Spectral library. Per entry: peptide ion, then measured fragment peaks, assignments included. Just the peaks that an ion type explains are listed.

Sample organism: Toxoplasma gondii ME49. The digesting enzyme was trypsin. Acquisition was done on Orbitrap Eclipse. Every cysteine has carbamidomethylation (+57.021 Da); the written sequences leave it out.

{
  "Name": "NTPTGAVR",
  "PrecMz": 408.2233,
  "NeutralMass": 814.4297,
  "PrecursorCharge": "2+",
  "productMz": [72.081, 74.060, 87.055, 129.065, 171.113, 175.118, 181.097, 188.103, 199.106, 216.098, 300.677, 327.167, 345.222, 399.217, 402.246, 503.294, 582.340, 583.319, 600.346],
  "abundance": [5, 9, 5, 9, 8, 11, 6, 27, 5, 11, 26, 5, 6, 4, 26, 48, 6, 6, 100],
  "ann": ["immonium V", "immonium T", "a1", "int. GA", "int. AV", "y1", "int. TP-H2O", "a2", "int. TP", "b2", "y6^2", "int. PTGA", "y3", "precursor-H2O^2", "y4", "y5", "y6-H2O", "y6-NH3", "y6"]
}
Confidence: 99%

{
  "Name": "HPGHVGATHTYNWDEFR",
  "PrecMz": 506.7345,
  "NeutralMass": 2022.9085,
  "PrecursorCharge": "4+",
  "productMz": [110.071, 120.080, 136.075, 159.092, 175.119, 235.119, 274.129, 292.141, 322.188, 368.160, 411.190, 429.199, 451.231, 489.241, 498.239, 566.259, 748.838, 752.337, 757.377, 849.357, 866.383, 1029.438, 1113.469, 1130.483],
  "abundance": [100, 20, 31, 23, 17, 35, 14, 17, 29, 10, 10, 24, 38, 14, 11, 44, 11, 27, 11, 10, 45, 24, 10, 19],
  "ann": ["immonium H", "immonium F", "immonium Y", "immonium W", "y1", "b2", "b3-H2O", "b3", "y2", "y5-NH3^2", "b4-H2O", "b4", "y3", "b10-H2O^2", "b10^2", "y4", "y12^2", "y5", "b8", "y6-NH3", "y6", "y7", "y8-NH3", "y8"]
}
Confidence: 99%

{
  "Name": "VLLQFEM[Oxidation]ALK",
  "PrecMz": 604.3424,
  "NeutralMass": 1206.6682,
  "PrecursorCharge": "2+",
  "productMz": [86.096, 120.081, 129.102, 130.087, 147.113, 185.165, 199.180, 213.160, 227.176, 242.150, 260.198, 326.244, 331.233, 414.273, 424.158, 432.720, 478.269, 543.314, 607.316, 690.384, 754.382, 818.444, 864.426, 865.416, 882.441, 931.527, 995.525, 1044.610, 1108.609],
  "abundance": [58, 12, 8, 6, 17, 100, 10, 88, 9, 31, 7, 9, 7, 9, 8, 21, 11, 12, 15, 41, 94, 36, 16, 37, 66, 60, 87, 10, 14],
  "ann": ["immonium L/I", "immonium F", "y1-H2O", "y1-NH3", "y1", "a2", "int. LL-CO", "b2", "int. LL", "int. LQ", "y2", "b3", "y3", "y4-CH4SO", "int. FEM[Oxidation]", "y7-H2O^2", "y4", "y5-CH4SO", "y5", "y6-CH4SO", "y6", "y7-CH4SO", "y7-H2O", "y7-NH3", "y7", "y8-CH4SO", "y8", "y9-CH4SO", "y9"]
}
Confidence: 99%

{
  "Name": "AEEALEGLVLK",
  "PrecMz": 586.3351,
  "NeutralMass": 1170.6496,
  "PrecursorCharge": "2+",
  "productMz": [86.096, 102.054, 129.102, 147.113, 173.092, 201.087, 215.139, 243.135, 330.130, 359.266, 529.372, 658.414, 771.500, 842.537, 971.580],
  "abundance": [100, 20, 24, 23, 86, 76, 32, 17, 30, 18, 38, 66, 45, 49, 55],
  "ann": ["immonium L/I", "immonium E", "y1-H2O", "y1", "a2", "b2", "int. LE-CO", "int. LE", "b3", "y3", "y5", "y6", "y7", "y8", "y9"]
}
Confidence: 99%

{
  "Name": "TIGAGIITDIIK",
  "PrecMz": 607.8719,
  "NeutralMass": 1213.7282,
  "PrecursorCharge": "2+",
  "productMz": [86.096, 129.102, 187.144, 215.139, 254.150, 272.161, 330.166, 343.208, 443.250, 589.355, 702.439, 815.523, 872.543, 943.580, 1000.601],
  "abundance": [20, 5, 100, 17, 5, 7, 6, 12, 4, 11, 19, 5, 19, 7, 91],
  "ann": ["immonium L/I", "y1-H2O", "a2", "b2", "b3-H2O", "b3", "int. ITD", "y6-NH3^2", "int. IITD", "y5", "y6", "y7", "y8", "y9", "y10"]
}
Confidence: 99%

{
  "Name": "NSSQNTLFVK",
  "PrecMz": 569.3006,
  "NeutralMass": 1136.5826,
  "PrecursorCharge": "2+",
  "productMz": [84.044, 84.081, 86.096, 101.070, 129.102, 147.112, 174.087, 202.082, 393.249, 607.379, 721.423, 832.455, 849.482, 936.516],
  "abundance": [18, 18, 18, 30, 100, 33, 39, 36, 40, 22, 52, 23, 29, 62],
  "ann": ["immonium Q-NH3", "immonium K-NH3", "immonium L/I", "immonium Q", "y1-H2O", "y1", "a2", "b2", "y3", "y5", "y6", "y7-NH3", "y7", "y8"]
}
Confidence: 99%